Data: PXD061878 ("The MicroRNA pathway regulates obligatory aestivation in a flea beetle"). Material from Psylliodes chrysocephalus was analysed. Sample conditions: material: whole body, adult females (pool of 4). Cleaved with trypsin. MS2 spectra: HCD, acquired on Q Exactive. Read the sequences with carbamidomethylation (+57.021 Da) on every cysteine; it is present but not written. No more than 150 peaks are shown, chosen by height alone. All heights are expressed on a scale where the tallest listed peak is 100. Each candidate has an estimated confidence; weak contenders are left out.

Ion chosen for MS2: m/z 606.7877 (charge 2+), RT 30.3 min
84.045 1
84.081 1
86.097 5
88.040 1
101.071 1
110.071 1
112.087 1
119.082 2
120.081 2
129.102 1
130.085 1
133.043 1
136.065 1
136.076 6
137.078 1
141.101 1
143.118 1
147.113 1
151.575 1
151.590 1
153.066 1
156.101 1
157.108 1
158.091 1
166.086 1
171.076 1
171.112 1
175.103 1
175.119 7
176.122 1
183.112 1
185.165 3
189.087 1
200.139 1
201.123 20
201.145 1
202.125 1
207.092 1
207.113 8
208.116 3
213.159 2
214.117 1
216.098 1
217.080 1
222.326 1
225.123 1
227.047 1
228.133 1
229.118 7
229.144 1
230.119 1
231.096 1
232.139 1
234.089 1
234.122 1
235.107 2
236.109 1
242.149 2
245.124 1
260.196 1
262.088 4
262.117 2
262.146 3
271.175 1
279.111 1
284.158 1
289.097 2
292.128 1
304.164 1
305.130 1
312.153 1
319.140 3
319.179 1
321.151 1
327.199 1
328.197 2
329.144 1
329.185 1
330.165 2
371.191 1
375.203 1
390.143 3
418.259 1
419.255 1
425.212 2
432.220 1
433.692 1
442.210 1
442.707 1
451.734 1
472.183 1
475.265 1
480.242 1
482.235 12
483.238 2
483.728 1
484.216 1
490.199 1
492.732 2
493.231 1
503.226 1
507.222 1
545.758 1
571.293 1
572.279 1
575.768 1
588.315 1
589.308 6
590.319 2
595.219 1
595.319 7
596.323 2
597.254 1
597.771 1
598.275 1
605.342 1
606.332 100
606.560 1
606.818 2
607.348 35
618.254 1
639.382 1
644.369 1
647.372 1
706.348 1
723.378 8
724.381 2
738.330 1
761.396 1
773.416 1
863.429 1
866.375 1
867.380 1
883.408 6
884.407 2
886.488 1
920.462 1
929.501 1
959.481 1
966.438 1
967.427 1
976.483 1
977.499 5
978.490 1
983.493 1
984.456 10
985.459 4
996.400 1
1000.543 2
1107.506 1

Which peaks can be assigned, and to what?
  84.045 immonium Q-NH3
  86.097 immonium L/I
  88.040 a1+
  101.071 immonium Q
  112.087 immonium R-NH3
  133.043 immonium C(cam)
  136.076 immonium Y
  137.078 immonium Y M+1
  143.118 internal IG-CO
  157.108 y1-H2O+
  158.091 y1-NH3+
  171.112 internal IG
  175.119 y1+
  176.122 y1+ M+1
  201.123 a2+
  202.125 a2+ M+1
  229.118 b2+
  230.119 b2+ M+1
  242.149 internal QI
  245.124 y2-NH3+
  289.097 internal CQ
  312.153 b3-H2O+
  330.165 b3+
  390.143 internal TCQ
  425.212 y3+
  433.692 y7-NH3++
  442.210 y7++
  472.183 b4-H2O+
  482.235 y4+
  483.238 y4+ M+1
  483.728 y8-H2O++
  484.216 y8-NH3++
  490.199 b4+
  492.732 y8++
  493.231 y8++ M+1
  503.226 internal ITCQ
  595.319 y5+
  596.323 y5+ M+1
  618.254 b5+
  706.348 y6-NH3+
  723.378 y6+
  724.381 y6+ M+1
  866.375 y7-NH3+
  867.380 y7-NH3+ M+1
  883.408 y7+
  884.407 y7+ M+1
  966.438 y8-H2O+
  967.427 y8-NH3+
  984.456 y8+
  985.459 y8+ M+1

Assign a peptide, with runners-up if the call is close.
DITCQIGYSR
Reliability: 0.99
Lower-ranked matches: n/a

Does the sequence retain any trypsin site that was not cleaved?
No site was missed.

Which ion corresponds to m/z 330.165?
The peak at m/z 330.165 is assigned to b3+, which represents the first 3 residues (DIT), charge 1+.